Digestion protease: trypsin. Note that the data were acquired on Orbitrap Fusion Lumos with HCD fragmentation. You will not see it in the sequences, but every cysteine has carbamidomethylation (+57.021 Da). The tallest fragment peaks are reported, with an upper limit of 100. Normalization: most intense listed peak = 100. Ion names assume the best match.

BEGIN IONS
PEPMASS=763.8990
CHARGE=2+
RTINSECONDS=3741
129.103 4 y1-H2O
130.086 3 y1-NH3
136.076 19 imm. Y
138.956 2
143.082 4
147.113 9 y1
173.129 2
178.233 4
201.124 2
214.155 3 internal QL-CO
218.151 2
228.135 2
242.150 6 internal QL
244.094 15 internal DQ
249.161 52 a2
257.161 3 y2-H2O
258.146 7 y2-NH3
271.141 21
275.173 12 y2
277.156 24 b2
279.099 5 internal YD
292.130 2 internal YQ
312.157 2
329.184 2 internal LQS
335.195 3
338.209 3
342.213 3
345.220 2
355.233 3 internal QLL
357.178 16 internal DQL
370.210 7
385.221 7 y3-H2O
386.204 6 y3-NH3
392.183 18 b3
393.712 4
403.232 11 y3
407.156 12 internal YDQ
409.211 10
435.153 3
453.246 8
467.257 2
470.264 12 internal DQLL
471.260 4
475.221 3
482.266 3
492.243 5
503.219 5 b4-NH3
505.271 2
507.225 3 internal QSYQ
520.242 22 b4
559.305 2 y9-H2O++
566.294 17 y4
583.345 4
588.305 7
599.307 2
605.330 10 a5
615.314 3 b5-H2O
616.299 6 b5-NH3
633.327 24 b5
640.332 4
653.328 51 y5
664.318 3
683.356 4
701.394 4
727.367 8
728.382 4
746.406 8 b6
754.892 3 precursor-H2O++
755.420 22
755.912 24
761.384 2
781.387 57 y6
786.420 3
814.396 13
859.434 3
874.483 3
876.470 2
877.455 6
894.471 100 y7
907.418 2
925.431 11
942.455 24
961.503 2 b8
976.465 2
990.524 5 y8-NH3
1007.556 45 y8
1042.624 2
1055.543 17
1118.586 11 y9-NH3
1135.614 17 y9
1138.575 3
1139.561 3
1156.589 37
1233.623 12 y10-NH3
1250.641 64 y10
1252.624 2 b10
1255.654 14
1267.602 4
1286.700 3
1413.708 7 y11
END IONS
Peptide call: LYDQLLQSYQQK [99%]
Modified residues: none; Theoretical neutral mass: 1525.7777 Da; Mass error: +3.8 ppm; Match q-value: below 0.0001; Measured neutral mass: 1525.783 Da; Order not shown by the fragments: none
Looks chimeric with: AAQVTIQSSGTFSTK (2+, m/z 763.40): b2 143.082, b3 271.141, y3 335.195, b4 370.210, b5 471.260, y4 482.266, y6 640.332, y7 727.367, y8 814.396, y9 942.455, y10 1055.543, y11 1156.589, y12 1255.654